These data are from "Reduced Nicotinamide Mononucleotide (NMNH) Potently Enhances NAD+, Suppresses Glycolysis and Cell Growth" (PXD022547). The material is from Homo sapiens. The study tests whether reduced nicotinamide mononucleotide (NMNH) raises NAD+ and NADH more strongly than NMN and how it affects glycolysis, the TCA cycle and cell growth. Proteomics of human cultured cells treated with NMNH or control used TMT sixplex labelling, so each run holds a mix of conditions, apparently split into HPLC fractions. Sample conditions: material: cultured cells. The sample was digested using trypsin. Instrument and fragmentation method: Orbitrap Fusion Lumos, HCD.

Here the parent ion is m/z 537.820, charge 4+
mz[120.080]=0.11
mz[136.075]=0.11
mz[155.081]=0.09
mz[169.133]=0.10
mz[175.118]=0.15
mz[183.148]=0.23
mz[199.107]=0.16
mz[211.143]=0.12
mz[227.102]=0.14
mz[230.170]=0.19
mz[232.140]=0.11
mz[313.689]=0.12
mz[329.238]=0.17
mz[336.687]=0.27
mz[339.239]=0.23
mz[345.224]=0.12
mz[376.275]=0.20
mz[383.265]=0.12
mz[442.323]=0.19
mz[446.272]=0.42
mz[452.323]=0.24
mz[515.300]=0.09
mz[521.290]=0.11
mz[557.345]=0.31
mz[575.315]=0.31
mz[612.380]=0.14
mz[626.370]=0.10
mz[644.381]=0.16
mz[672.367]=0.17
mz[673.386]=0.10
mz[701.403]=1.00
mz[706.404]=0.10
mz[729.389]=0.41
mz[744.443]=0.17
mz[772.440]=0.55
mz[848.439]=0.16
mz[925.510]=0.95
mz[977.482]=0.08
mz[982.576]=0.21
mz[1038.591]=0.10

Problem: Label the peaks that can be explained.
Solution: 175.12 is y1 | 232.14 is y2 | 345.22 is y3 | 446.27 is y4 | 575.32 is y5 | 672.37 is y6 | 336.69 is y6(2+) | 729.39 is y7 | 925.51 is y9 | 1038.59 is y10 | 612.38 is b10(2+) | 230.17 is whole tag

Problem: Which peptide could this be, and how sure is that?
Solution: VLDSGAPIK[+229.1629]IPVGPETLGR
Confidence: 99%

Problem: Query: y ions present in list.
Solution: y1, y2, y3, y4, y5, y6, y7, y9 and y10.

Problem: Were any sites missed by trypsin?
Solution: 1; cleavage was missed after K9.

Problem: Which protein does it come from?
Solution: ATP synthase F(1) complex subunit beta, mitochondrial (ATP5F1B, P06576), residues 125 to 143.